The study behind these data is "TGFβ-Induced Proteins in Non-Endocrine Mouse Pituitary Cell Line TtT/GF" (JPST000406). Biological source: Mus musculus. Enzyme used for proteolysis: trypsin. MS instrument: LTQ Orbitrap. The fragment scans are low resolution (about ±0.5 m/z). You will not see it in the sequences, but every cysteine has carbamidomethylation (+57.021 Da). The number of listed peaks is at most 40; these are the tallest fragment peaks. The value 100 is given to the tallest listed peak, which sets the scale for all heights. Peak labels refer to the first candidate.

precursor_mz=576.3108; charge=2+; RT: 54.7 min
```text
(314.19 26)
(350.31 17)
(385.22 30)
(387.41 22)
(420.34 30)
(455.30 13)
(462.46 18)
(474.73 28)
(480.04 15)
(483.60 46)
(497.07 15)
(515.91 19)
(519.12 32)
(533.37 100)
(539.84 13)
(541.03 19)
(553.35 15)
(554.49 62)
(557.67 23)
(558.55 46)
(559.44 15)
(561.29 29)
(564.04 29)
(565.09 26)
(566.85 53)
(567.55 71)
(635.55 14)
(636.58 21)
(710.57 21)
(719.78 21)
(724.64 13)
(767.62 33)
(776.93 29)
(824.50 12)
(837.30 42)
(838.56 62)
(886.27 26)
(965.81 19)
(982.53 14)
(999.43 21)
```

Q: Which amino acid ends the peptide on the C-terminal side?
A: Lysine, K.

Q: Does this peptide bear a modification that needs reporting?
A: Yes, the peptide has a heavy SILAC label on K11.

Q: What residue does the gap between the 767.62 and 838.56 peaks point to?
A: Here the gap is 70.94, a match for alanine (A) with its residue mass of 71.04.

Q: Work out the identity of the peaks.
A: 314.19: b(3) | 385.22: b(4) | 567.55: p-H2O²⁺ | 636.58: y(6) | 767.62: y(7) | 838.56: y(8) | 886.27: b(9) | 982.53: b(10)-NH3 | 999.43: b(10)

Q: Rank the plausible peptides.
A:
#1 NAQAMADALLK[Label:13C(6)] 0.99